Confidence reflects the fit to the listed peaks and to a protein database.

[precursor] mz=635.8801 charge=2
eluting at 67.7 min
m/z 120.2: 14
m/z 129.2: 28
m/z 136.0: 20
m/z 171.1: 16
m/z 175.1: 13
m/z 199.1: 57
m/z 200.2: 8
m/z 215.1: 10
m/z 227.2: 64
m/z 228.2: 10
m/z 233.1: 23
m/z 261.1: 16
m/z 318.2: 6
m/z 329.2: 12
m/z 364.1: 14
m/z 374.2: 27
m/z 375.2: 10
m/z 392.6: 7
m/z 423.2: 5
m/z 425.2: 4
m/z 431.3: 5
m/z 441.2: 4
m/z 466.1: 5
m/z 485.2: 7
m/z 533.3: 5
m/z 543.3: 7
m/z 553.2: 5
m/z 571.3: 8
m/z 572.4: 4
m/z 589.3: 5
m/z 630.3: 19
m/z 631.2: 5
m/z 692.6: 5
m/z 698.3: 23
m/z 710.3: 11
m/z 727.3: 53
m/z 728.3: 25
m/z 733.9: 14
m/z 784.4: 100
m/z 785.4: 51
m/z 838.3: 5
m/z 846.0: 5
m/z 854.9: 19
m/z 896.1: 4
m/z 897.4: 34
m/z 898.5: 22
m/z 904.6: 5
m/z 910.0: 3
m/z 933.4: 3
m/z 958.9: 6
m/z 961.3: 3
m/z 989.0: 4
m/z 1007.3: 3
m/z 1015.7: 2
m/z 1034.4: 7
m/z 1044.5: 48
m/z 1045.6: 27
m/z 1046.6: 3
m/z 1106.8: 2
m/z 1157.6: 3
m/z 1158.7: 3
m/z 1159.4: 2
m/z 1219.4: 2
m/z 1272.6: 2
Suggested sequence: IIFIGPPSSAIR - 0.99
Modified residues: none
Chemical formula: C60H99N15O15
Calculated monoisotopic mass: 1269.7445 Da
Precursor error: +0.9 ppm
Bonds covered: 8 of 11
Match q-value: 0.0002
Observed mass: 1269.746 Da
Peaks accounted for:
Imm-F 120.2
y1+ 175.1
a2+ 199.1
b2+ 227.2
y7++ 364.1
b3+ 374.2
b3+ M+1 375.2
y8++ 392.6
y5+ 533.3
y6+ 630.3
y6+ M+1 631.2
y7-NH3+ 710.3
y7+ 727.3
y7+ M+1 728.3
y8+ 784.4
y8+ M+1 785.4
y9+ 897.4
y9+ M+1 898.5
y10+ 1044.5
y10+ M+1 1045.6
y11+ 1157.6

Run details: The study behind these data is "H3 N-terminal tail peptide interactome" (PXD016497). The sample is from Xenopus laevis. Conditions of this sample: material: egg extract; extract: biotinylated H3.3 N-terminal tail peptide pull-down, streptavidin beads. The enzyme used for digestion was trypsin. Spectra were acquired by HCD fragmentation; the instrument was Orbitrap Fusion. Fragment tolerance: 0.5 m/z.